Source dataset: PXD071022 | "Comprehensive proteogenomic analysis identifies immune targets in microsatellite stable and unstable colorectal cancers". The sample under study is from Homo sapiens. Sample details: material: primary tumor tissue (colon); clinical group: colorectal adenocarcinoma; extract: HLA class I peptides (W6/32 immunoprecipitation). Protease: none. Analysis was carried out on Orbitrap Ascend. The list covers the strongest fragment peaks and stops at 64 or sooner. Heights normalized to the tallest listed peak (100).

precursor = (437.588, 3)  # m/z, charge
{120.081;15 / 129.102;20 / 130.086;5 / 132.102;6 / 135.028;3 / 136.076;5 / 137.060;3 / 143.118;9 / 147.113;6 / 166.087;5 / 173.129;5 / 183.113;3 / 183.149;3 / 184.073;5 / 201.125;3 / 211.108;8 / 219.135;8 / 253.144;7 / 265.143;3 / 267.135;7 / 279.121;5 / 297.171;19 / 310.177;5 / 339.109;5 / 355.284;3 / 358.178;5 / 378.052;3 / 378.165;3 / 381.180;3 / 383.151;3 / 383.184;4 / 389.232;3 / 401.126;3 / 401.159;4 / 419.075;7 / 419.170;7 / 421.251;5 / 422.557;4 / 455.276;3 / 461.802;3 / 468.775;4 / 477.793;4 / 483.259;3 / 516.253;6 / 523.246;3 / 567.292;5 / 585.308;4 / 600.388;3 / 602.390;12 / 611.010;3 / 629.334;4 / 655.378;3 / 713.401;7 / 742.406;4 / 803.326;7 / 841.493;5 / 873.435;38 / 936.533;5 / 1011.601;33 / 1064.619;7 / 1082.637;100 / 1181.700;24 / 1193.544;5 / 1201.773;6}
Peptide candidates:
1. (+42.01)-SVAGLKKQFYK [99%]
Chemical formula: C62H99N15O16 | Explained intensity: 49% | Bond coverage: 9 of 10 | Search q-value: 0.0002 | Organism: Homo sapiens | Residues the ladder does not order: Q8-F9
Matched peaks: y1+ +K (147.113), y2+ +Y (310.177), y4+ +QF (585.308), y5+ +K (713.401), y6+ +K (841.493), y6++ (421.251), y7++ +L (477.793), y8+ +G (1011.601), y9+ +A (1082.637), y10+ +V (1181.700), y1-H2O+ (129.102), y1-NH3+ (130.086), y4-H2O+ (567.292), b2-H2O+ (211.108), a2+ (201.125), immonium F (120.081), immonium Y (136.076)